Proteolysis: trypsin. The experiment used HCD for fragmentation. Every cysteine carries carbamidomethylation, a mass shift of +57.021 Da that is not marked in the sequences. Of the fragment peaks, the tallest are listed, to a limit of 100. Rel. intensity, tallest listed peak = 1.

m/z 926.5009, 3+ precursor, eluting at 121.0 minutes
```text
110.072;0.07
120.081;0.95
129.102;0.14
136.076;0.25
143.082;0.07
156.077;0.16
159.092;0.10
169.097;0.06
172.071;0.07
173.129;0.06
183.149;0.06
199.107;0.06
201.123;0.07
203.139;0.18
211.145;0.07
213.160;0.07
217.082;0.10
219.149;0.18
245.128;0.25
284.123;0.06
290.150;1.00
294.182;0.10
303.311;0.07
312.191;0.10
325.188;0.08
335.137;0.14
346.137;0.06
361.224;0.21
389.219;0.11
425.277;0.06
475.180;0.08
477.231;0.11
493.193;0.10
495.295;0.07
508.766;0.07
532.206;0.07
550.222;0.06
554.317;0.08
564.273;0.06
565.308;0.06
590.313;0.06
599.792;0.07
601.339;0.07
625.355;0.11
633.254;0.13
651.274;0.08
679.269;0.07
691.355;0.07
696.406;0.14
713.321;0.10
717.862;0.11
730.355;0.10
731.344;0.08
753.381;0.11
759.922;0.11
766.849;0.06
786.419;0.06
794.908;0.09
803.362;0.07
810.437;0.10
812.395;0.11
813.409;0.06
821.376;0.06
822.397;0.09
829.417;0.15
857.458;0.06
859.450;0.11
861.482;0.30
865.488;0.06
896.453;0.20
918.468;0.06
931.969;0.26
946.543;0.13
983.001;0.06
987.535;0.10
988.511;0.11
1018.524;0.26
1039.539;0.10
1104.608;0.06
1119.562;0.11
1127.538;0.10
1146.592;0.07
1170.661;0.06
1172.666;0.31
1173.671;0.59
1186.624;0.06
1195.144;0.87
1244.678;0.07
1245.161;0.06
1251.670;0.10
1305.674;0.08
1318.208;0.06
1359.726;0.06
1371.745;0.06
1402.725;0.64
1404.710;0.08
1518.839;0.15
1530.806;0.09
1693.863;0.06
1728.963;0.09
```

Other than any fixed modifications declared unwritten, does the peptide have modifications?
None to report.

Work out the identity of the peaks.
ion	m/z
y4	477.231
y5	590.313
y6	691.355
y7	822.397
y9	1018.524
y10	1119.562
y12	1305.674
y13	1402.725
y14	1530.806
y15	1693.863
y17++	918.468
y18++	983.001
y19++	1039.539
y21++	1146.592
y22++	1195.144
y23++	1244.678
y24++	1318.208
b2	143.082
b3	290.150
b4	389.219
y1-H2O	129.102
y22-NH3++	1186.624
a4	361.224
PTL-H2O internal	294.182
PTL internal	312.191
PTLL internal	425.277
PTLLE internal	554.317
PTLLEA internal	625.355
imm F	120.081
imm Y	136.076

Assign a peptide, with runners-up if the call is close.
AAFVPTLLEAAYKPSVTPVMTISQDK
Conf.: 99%

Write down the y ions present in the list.
y4, y5, y6, y7, y9, y10, y12, y13, y14, y15, y17, y18, y19, y21, y22, y23 and y24.

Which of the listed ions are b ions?
b2, b3 and b4.

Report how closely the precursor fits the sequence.
Using the theoretical m/z of 926.4980, one obtains an error of +3.2 ppm.

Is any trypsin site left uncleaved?
There are none.